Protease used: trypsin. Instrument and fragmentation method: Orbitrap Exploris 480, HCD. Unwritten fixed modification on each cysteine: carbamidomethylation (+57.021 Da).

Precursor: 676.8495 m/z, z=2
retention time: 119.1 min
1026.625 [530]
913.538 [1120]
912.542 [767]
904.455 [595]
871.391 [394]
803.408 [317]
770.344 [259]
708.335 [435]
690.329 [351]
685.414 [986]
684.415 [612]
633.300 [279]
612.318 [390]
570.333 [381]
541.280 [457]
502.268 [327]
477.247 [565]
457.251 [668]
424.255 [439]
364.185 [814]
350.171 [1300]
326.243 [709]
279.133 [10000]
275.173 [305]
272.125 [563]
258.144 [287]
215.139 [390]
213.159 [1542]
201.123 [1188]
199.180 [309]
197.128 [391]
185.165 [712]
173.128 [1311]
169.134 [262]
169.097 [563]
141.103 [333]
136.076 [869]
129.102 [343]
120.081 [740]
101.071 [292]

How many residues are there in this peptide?
The peptide is 13 residues long.

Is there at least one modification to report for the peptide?
The answer is no.

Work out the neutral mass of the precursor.
Computed: 1351.684 Da. Method: (m/z − 1.00728) × 2.

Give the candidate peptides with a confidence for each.
TVYVGMGPVVAPY
Confidence: 99%
Alternatives: n/a

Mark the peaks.
136.076 -> imm(Y); 141.103 -> int. AP-CO; 169.097 -> int. AP; 169.134 -> int. PV-CO; 173.128 -> a2; 197.128 -> int. PV; 201.123 -> b2; 279.133 -> y2; 350.171 -> y3; 364.185 -> b3; 502.268 -> b5-H2O; 633.300 -> b6-H2O; 690.329 -> b7-H2O; 708.335 -> b7; 904.455 -> b9

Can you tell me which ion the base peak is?
Peak m/z 279.133 -> y2: the last 2 residues (PY), charge 1+.

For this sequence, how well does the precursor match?
Against the calculated m/z of 676.8496, the error is -0.1 ppm.